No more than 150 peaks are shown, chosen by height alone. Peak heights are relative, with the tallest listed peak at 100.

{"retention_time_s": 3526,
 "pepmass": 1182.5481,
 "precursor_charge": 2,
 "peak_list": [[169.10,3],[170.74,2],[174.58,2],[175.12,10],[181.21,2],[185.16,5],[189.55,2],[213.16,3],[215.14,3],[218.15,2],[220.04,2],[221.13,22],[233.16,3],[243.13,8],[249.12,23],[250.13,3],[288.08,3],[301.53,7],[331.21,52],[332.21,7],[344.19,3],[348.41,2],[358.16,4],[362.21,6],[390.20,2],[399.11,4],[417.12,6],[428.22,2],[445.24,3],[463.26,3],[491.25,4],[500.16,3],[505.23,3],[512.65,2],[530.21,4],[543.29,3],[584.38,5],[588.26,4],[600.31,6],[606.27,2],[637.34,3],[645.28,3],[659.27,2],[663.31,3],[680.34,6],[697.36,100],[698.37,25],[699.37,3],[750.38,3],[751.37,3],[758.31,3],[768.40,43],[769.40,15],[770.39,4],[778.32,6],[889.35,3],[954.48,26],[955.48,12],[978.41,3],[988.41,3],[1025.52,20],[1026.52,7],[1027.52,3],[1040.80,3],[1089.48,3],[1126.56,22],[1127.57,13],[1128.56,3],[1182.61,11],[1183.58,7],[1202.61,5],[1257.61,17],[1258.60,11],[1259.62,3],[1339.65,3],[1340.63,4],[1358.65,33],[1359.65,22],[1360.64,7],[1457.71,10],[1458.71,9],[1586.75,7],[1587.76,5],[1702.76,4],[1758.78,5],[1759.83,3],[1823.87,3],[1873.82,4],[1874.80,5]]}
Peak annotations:
mz,ion
169.10,internal AP
175.12,y1
215.14,internal LE-CO
221.13,a2
243.13,internal LE
249.12,b2
250.13,b2 isotope
288.08,internal DGD
331.21,y3
332.21,y3 isotope
358.16,internal LED
362.21,b3
390.20,internal FLE
417.12,internal EDGD
428.22,y4-H2O
491.25,b4
505.23,internal FLED
543.29,y5
588.26,b5-H2O
600.31,y6
606.27,b5
645.28,b6-H2O
663.31,b6
680.34,y7-NH3
697.36,y7
698.37,y7 isotope
699.37,y7 2nd isotope
750.38,y8-H2O
751.37,y8-NH3
768.40,y8
769.40,y8 isotope
778.32,b7
889.35,b8-H2O
954.48,y9
955.48,y9 isotope
1025.52,y10
1026.52,y10 isotope
1027.52,y10 2nd isotope
1089.48,b10-H2O
1126.56,y11
1127.57,y11 isotope
1128.56,y11 2nd isotope
1257.61,y12
1258.60,y12 isotope
1340.63,y13-H2O
1358.65,y13
1359.65,y13 isotope
1360.64,y13 2nd isotope
1457.71,y14
1458.71,y14 isotope
1586.75,y15
1587.76,y15 isotope
1873.82,y18
ID: TFLEDGDEVTMTAWAPGPDGVR
Posterior probability: 99%
Could also be: none close
PTMs: none | Calculated monoisotopic mass: 2363.0740 Da | Precursor mass error: +3.2 ppm | Precursor neutral mass: 2363.082 Da

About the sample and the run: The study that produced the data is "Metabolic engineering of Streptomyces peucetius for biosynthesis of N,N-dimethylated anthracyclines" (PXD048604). The sample under study is from Streptomyces peucetius subsp. caesius. Proteins were digested with trypsin. Setup: Q Exactive HF, HCD.